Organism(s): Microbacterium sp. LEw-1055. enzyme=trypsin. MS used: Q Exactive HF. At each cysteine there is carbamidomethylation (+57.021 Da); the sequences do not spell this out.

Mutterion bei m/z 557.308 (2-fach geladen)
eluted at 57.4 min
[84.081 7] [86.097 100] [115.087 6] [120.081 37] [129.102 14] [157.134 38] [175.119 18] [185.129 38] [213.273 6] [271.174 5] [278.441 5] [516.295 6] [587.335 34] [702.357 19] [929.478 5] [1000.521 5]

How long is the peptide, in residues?
Length: 11 residues.

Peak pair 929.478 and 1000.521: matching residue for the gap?
Observed difference: 71.043. Matching residue: alanine (A). Residue mass: 71.037.

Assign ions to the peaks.
ion	m/z
immonium L/I	86.097
a2+	157.134
y1+	175.119
b2+	185.129
y4+	516.295
y5+	587.335
y6+	702.357
y9+	929.478
y10+	1000.521

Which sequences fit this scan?
1. IAAGVDAPLMR | confident